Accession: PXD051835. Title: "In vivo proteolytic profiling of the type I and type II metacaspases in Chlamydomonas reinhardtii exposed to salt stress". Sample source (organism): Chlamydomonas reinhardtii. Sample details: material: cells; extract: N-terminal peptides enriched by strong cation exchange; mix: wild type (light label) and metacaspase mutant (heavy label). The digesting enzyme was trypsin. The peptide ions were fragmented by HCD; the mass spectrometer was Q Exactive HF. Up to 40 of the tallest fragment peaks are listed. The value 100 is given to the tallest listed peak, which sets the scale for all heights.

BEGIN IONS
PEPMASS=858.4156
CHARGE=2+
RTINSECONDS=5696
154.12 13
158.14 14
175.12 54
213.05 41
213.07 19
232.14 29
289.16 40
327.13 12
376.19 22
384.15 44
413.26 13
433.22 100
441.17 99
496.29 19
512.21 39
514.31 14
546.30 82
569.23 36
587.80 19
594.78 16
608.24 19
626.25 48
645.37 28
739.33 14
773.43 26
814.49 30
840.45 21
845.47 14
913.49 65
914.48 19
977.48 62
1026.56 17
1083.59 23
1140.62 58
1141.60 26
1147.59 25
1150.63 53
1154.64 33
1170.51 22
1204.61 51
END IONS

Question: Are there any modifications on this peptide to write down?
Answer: Yep: cyclisation to pyroglutamate on the N-terminus and oxidation on M12.

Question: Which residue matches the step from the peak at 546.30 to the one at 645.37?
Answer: The spacing comes out at 99.07. That corresponds to valine (V), residue mass 99.07.

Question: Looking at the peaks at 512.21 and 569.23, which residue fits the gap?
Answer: A residue mass of 57.02, that of glycine (G), matches the observed gap of 57.02.

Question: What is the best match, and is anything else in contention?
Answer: (-17.03)-QTGGGGAGGLGM(+15.99)QVLGSGGR [very high]

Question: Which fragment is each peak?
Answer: 433.22 -> y5, 441.17 -> b6, 546.30 -> y6, 913.49 -> y10-CH4SO, 977.48 -> y10, 175.12 -> y1, 1204.61 -> y13, 626.25 -> b9, 384.15 -> b5, 289.16 -> y3, 512.21 -> b7, 569.23 -> b8, 232.14 -> y2, 645.37 -> y7, 773.43 -> y8, 1147.59 -> y12, 1083.59 -> y12-CH4SO, 1170.51 -> b14, 376.19 -> y4, 608.24 -> b9-H2O, 327.13 -> b4

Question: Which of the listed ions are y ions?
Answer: y1, y2, y3, y4, y5, y6, y7, y8, y10, y12 and y13.